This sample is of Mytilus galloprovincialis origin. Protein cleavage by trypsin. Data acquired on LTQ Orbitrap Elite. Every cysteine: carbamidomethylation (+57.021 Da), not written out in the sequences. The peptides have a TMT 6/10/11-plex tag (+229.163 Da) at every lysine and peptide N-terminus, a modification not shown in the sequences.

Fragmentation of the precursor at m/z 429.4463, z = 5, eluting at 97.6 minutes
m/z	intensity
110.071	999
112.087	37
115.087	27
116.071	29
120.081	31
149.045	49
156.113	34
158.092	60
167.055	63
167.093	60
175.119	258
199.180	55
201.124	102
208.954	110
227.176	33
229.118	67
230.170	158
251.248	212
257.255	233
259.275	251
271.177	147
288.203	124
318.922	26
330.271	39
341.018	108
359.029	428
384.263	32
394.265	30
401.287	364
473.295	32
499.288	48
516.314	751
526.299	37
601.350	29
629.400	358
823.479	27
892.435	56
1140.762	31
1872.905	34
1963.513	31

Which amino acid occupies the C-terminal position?
The residue is arginine (R).

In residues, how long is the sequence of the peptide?
The peptide has 14 residues.

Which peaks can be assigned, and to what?
175.119 [y1 +R], 288.203 [y2 +L], 401.287 [y3 +L], 516.314 [y4 +D], 629.400 [y5 +L], 823.479 [y7 +GH], 892.435 [b5], 158.092 [y1-NH3], 271.177 [y2-NH3], 384.263 [y3-NH3], 499.288 [y4-NH3], 199.180 [int(LL-CO)], 201.124 [int(LD-CO)], 227.176 [int(LL)], 229.118 [int(LD)], 473.295 [int(DK)], 601.350 [int(DKAG)], 110.071 [imm H], 112.087 [imm R-NH3], 120.081 [imm F], 230.170 [tag ion]

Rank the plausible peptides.
FREDDKAGHLDLLR
Confidence: 99%